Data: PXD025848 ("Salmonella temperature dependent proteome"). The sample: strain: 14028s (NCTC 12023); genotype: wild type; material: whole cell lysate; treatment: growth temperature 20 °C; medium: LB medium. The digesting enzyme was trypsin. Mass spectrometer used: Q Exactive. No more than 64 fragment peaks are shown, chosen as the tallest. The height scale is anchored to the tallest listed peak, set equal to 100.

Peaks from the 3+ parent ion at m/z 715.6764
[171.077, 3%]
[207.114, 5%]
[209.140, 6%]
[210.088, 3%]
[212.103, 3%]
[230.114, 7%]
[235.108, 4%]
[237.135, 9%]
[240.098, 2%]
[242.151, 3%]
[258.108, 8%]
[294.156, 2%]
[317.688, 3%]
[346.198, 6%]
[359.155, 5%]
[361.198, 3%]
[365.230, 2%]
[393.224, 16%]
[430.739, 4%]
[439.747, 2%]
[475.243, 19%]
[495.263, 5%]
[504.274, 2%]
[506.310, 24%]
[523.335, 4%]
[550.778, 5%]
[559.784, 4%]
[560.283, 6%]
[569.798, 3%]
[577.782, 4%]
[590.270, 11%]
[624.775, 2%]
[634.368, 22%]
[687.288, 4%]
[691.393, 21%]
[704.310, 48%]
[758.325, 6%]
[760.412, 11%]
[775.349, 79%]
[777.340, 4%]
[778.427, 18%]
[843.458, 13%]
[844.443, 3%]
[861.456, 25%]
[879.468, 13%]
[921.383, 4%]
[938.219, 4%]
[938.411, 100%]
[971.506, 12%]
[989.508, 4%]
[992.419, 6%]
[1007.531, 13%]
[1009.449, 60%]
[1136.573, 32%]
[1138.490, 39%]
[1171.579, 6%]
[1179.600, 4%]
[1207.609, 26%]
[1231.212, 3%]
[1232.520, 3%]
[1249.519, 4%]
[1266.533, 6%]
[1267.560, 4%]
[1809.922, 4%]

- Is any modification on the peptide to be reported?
  No.

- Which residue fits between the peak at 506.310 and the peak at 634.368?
  For a gap of 128.058, the match is glutamine (Q), with residue mass 128.059.

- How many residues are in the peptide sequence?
  19 residues long.

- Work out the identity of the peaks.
  361.198: y2 +WR, 475.243: y3 +N, 590.270: y4 +D, 704.310: y5 +N, 775.349: y6 +A, 938.411: y7 +Y, 1009.449: y8 +A, 1138.490: y9 +E, 237.135: b2 +HV, 294.156: b3 +G, 393.224: b4 +V, 506.310: b5 +L, 634.368: b6 +Q, 317.688: b6^2, 691.393: b7 +G, 346.198: b7^2, 778.427: b8 +S, 879.468: b9 +T, 1007.531: b10 +Q, 504.274: b10^2, 1136.573: b11 +E, 1207.609: b12 +A, 687.288: y5-17, 758.325: y6-17, 921.383: y7-17, 992.419: y8-17, 1249.519: y10-17, 624.775: y10-18^2, 760.412: b8-18, 861.456: b9-18, 989.508: b10-18, 495.263: b10-18^2, 559.784: b11-18^2, 560.283: b11-17^2, 209.140: a2, 365.230: a4, 207.114: internal AY-28, 212.103: internal TQ-18, 230.114: internal TQ, 235.108: internal AY, 240.098: internal QE-18, 242.151: internal LQ, 258.108: internal QE, 359.155: internal TQE

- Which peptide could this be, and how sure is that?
  HVGVLQGSTQEAYANDNWR (99%)

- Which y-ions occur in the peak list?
  y2, y3, y4, y5, y6, y7, y8 and y9.

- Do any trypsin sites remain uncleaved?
  None were missed.

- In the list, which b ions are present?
  b2, b3, b4, b5, b6, b7, b8, b9, b10, b11 and b12.

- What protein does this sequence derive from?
  Lysine/arginine/ornithine-binding periplasmic protein (argT, P02911, Salmonella typhimurium), residues 135 to 153 (other genes whose proteins hold it: 7).